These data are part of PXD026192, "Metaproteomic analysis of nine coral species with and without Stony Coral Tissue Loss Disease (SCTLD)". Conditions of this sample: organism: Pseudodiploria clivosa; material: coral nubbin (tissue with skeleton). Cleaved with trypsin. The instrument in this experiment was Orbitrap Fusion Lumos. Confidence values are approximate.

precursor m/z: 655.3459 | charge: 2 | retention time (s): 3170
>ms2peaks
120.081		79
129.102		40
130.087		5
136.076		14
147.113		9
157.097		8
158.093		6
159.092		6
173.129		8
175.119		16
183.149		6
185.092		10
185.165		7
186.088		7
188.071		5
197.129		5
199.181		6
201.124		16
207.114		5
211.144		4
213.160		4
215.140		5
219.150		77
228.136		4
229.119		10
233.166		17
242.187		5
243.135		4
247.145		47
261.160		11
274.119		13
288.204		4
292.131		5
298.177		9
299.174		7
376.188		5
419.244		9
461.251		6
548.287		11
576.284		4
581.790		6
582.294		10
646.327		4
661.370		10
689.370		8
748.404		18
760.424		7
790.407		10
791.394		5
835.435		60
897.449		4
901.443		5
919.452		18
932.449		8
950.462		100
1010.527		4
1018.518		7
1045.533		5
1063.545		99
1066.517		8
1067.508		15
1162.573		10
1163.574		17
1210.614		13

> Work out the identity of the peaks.
175.119 (y1), 288.204 (y2), 419.244 (y3), 548.287 (y4), 661.370 (y5), 748.404 (y6), 835.435 (y7), 950.462 (y8), 1063.545 (y9), 1210.614 (y10), 247.145 (b2), 158.093 (y1-NH3), 932.449 (y8-H2O), 1045.533 (y9-H2O), 219.150 (a2), 173.129 (int. SI-CO), 201.124 (int. SI), 215.140 (int. IE-CO), 229.119 (int. ID), 233.166 (int. FI-CO), 243.135 (int. IE), 261.160 (int. FI), 376.188 (int. FID), 120.081 (imm F)

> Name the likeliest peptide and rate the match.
{"VFIDSSIEMLR": "99%"}